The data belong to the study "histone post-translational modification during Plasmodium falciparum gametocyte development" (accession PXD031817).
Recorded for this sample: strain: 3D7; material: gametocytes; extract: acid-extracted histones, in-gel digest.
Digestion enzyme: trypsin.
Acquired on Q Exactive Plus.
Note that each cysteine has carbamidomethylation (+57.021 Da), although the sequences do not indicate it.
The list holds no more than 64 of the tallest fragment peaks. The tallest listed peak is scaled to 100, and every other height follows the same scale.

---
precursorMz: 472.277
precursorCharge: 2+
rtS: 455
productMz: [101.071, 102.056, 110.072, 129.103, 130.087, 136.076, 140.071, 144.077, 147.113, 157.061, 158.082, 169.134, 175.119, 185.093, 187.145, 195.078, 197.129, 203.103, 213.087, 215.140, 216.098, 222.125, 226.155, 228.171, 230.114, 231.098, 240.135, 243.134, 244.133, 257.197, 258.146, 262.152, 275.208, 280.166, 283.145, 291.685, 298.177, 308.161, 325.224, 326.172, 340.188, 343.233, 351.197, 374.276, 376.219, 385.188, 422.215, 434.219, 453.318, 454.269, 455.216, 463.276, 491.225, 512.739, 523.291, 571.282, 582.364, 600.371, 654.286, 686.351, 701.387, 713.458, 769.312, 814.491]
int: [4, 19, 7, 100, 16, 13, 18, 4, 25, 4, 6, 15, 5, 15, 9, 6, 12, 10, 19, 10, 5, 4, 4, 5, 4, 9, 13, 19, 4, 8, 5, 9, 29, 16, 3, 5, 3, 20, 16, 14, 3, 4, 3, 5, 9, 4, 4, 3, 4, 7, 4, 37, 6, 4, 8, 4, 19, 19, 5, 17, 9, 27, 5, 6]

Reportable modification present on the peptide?
Modifications to report: none.

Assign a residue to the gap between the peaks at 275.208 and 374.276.
Observed 99.068, residue mass 99.068, matched to valine (V).

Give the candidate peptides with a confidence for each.
ETLEPVKK (high)

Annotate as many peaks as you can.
{"147.113": "y1", "275.208": "y2", "374.276": "y3", "600.371": "y5", "713.458": "y6", "231.098": "b2", "129.103": "y1-H2O", "130.087": "y1-NH3", "257.197": "y2-H2O", "453.318": "y4-H2O", "582.364": "y5-H2O", "291.685": "y5-H2O^2", "213.087": "b2-H2O", "326.172": "b3-H2O", "455.216": "b4-H2O", "102.056": "a1", "203.103": "a2", "463.276": "precursor-H2O^2", "325.224": "PVK internal", "340.188": "LEP internal", "454.269": "EPVK internal"}